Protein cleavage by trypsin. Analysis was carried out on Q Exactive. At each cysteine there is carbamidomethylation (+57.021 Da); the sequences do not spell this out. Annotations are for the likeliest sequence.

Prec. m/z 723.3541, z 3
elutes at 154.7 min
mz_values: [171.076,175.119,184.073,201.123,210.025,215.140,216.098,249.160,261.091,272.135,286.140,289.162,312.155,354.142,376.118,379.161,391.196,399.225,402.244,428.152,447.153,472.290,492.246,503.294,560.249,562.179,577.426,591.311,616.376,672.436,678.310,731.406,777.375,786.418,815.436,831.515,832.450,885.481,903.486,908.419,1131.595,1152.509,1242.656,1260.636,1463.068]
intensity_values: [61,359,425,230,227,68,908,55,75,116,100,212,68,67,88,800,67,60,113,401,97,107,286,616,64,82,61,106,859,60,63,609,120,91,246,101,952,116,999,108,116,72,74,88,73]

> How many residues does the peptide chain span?
Number of residues: 19.

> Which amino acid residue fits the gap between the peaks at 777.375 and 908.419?
Here the gap is 131.044, a match for methionine (M) with its residue mass of 131.040.

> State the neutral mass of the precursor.
2167.040 Da, from (m/z − 1.00728) × 3.

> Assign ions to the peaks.
y_1 175.119
internal IT 215.140
b_2 216.098
internal ME 261.091
y_2-NH3 272.135
internal VN[Deamidated]A 286.140
y_2 289.162
internal MED 376.118
b_3 379.161
internal NYI 391.196
internal IVN[Deamidated]A 399.225
y_3 402.244
internal N[Deamidated]AME 447.153
b_4 492.246
y_4 503.294
b_5 591.311
y_5 616.376
y_6 731.406
b_7 777.375
y_7-NH3 815.436
y_7 832.450
y_8-H2O 885.481
y_8 903.486
b_8 908.419
y_10 1131.595
y_11 1260.636

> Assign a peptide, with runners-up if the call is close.
TNYIVN[Deamidated]AMEDIATDITLNR, probability 95%

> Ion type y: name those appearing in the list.
y1, y2, y3, y4, y5, y6, y7, y8, y10 and y11.

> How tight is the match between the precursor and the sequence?
-2.9 ppm, based on a calculated m/z of 723.3562.

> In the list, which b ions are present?
b2, b3, b4, b5, b7 and b8.

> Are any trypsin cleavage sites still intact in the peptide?
None were missed.